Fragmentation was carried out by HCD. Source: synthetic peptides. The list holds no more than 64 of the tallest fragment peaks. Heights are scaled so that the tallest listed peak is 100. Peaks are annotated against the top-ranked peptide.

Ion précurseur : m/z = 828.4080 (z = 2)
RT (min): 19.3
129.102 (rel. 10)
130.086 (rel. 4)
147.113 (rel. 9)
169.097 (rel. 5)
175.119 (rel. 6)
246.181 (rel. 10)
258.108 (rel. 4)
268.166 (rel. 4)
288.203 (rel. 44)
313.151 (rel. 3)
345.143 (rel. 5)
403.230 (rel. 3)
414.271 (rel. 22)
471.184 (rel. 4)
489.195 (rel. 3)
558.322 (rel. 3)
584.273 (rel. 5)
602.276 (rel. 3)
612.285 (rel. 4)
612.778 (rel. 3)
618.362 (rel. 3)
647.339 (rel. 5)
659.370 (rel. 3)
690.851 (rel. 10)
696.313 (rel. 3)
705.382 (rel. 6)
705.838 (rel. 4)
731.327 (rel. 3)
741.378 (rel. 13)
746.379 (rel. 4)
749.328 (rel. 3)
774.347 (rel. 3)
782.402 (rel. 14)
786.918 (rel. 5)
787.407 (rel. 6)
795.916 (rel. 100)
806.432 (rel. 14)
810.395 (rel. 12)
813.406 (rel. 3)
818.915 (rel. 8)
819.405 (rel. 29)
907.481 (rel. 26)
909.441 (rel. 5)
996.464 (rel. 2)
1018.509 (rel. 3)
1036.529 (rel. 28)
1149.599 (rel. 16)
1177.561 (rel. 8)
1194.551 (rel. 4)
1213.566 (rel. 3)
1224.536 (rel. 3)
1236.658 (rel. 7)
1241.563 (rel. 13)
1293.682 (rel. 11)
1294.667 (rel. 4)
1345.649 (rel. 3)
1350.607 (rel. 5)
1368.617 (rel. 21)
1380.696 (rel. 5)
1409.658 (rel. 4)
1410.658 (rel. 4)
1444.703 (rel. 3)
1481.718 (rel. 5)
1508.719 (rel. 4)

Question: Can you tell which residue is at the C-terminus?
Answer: Arginine (R)

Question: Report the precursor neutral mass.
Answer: 1654.801 Da = 2 × (m/z − 1.00728).

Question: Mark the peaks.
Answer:
175.119: y1
258.108: b3-H2O
288.203: y2
345.143: b4-H2O
403.230: y3
489.195: b6-H2O
602.276: b7-H2O
618.362: y5
647.339: y12(2+)
690.851: y13(2+)
705.382: y6
731.327: b8-H2O
741.378: y14(2+)
749.328: b8
806.432: y7
819.405: parent-H2O(2+)
907.481: y8
1018.509: y9-H2O
1036.529: y9
1149.599: y10
1236.658: y11
1293.682: y12
1350.607: b14-H2O
1368.617: b14
1380.696: y13
1481.718: b15

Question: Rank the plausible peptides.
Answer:
- SSTSGSLETTSSKDIR	99%

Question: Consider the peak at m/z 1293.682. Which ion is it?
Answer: The annotation at m/z 1293.682 is y12, which stands for the last 12 residues (GSLETTSSKDIR), charge 1+.

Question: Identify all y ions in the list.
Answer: y1, y2, y3, y5, y6, y7, y8, y9, y10, y11, y12, y13 and y14.

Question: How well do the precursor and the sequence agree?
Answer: Theoretical m/z = 828.4078, thus error = +0.3 ppm.

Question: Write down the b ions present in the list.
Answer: b8, b14 and b15.